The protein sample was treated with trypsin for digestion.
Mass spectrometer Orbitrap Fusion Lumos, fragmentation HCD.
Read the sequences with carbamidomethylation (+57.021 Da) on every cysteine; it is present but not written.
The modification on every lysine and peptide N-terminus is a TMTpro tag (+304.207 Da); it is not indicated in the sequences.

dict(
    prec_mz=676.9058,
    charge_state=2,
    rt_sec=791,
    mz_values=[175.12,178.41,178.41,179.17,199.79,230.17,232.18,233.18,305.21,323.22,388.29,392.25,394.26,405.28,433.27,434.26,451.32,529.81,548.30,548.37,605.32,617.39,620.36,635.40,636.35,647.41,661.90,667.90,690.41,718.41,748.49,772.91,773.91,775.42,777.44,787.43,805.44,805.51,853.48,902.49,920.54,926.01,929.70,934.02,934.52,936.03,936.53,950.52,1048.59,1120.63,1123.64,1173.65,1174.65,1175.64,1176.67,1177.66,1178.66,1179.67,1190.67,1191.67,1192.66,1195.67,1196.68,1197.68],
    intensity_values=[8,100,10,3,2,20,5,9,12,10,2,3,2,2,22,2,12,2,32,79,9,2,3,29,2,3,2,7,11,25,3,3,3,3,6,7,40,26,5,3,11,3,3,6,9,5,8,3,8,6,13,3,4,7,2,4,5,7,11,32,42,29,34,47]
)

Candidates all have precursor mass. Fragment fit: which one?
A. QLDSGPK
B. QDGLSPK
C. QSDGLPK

Answer: B

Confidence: confident, 99%
Ion assignments:
305.21	cleaved tag
394.26	y5-H2O^2
405.28	a1
433.27	b1
451.32	y1
548.30	b2
548.37	y2
605.32	b3
617.39	y3-H2O
635.40	y3
667.90	prec-H2O^2
690.41	a4
718.41	b4
748.49	y4
777.44	a5
787.43	b5-H2O
805.44	b5
805.51	y5
902.49	b6
920.54	y6